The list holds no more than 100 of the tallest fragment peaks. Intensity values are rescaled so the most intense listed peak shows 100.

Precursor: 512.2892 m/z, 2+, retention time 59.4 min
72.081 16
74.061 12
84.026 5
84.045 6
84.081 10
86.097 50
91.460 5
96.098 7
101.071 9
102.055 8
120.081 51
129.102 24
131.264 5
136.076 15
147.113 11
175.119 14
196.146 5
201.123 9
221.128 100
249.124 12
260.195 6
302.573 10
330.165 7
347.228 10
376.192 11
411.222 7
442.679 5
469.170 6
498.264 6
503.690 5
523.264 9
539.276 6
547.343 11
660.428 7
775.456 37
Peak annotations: 72.08 [imm(V)], 74.06 [a1], 84.08 [imm(K-NH3)], 86.10 [imm(L/I)], 120.08 [imm(F)], 129.10 [y1-H2O], 147.11 [y1], 201.12 [internal-TV], 221.13 [a2], 249.12 [b2], 260.20 [y2], 330.17 [internal-DIT], 347.23 [y3], 547.34 [y5], 660.43 [y6], 775.46 [y7]
Possible peptides:
- TFDITVSLK	very strong
Modifications: none
Elemental formula: C47H78N10O15
Monoisotopic mass: 1022.5648 Da
Error: -0.9 ppm
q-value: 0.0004
Protein match: FACT complex subunit POB3 (ASPBRDRAFT_175437, A0A1L9UL43)

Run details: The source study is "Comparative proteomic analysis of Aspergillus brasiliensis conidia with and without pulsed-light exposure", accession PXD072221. Organism of origin: Aspergillus brasiliensis CBS 101740. Sample details: strain: CBS 101740; material: conidia; treatment: untreated control; dose: 0 J/cm2. The enzyme used for digestion was trypsin. Instrument of acquisition: Q Exactive HF.